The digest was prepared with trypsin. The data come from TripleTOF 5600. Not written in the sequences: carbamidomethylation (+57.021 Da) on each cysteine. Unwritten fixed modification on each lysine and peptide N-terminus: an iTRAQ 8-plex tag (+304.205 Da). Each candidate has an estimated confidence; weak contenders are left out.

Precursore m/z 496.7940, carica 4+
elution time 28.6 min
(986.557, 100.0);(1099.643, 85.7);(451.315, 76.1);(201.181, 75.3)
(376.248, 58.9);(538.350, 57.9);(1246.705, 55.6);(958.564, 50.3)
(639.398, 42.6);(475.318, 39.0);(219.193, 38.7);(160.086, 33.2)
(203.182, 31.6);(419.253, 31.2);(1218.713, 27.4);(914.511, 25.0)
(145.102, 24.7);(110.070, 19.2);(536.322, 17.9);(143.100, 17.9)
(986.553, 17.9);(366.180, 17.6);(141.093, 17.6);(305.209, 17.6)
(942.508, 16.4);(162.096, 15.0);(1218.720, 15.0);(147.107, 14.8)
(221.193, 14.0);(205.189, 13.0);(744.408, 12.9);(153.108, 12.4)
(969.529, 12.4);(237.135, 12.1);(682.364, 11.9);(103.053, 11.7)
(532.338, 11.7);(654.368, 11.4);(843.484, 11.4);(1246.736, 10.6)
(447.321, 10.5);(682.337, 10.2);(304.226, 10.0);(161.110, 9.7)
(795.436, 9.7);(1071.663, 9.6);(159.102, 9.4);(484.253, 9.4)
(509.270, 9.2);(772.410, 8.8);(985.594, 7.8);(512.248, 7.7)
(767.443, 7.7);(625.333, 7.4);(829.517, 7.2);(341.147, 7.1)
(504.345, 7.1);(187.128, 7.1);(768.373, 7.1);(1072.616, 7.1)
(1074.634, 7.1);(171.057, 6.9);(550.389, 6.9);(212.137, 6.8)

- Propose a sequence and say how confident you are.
  AVPREELFVTSK
Chance of being right: 99%

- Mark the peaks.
  376.248 = b1; 447.321 = a2; 451.315 = y1; 475.318 = b2; 512.248 = int PREE; 538.350 = y2; 625.333 = int PREEL; 639.398 = y3; 958.564 = a6; 969.529 = b6-NH3; 986.557 = b6; 1099.643 = b7; 1218.713 = a8; 1246.705 = b8